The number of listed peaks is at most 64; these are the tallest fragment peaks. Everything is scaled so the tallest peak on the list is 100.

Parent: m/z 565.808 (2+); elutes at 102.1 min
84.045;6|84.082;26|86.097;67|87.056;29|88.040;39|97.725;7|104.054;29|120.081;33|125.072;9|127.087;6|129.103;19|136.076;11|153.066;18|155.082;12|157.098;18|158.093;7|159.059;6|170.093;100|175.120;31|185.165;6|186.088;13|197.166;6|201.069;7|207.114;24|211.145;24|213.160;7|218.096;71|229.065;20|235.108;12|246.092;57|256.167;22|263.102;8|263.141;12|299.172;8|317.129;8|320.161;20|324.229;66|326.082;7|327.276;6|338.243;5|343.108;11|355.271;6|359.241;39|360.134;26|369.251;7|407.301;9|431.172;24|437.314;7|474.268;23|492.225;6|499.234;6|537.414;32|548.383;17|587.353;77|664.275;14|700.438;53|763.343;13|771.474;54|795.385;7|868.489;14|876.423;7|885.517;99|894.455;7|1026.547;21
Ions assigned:
86.097,immonium L/I
87.056,a1
88.040,immonium D
104.054,immonium M
158.093,y1-NH3
175.120,y1
186.088,internal NA
218.096,a2
229.065,b2-NH3
246.092,b2
299.172,internal NAI
317.129,internal MNA
343.108,b3-NH3
359.241,y3
360.134,b3
431.172,b4
474.268,y4
587.353,y5
700.438,y6
771.474,y7
868.489,y8-NH3
885.517,y8
Proposed peptides:
- NMNAILDAIR (0.99)
Mods: none; Monoisotopic mass: 1129.5914 Da; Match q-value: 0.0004; Protein's organism: Nematostella vectensis; Neutral mass: 1129.601 Da; Peptide ends: one end was not made by the enzyme; Stretches of unproven order: N1-M2, A8-I9

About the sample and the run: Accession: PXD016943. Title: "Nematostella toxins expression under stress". Species sampled: Nematostella vectensis. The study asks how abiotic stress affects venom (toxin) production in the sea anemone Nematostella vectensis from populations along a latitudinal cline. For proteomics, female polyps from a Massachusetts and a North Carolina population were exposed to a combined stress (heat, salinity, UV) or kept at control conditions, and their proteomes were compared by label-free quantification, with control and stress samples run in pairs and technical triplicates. Sample conditions: material: whole polyps (3 females pooled); strain: North Carolina population; treatment: control (20 °C, normal conditions). Proteolysis: trypsin. Spectra from Q Exactive, fragmentation method HCD.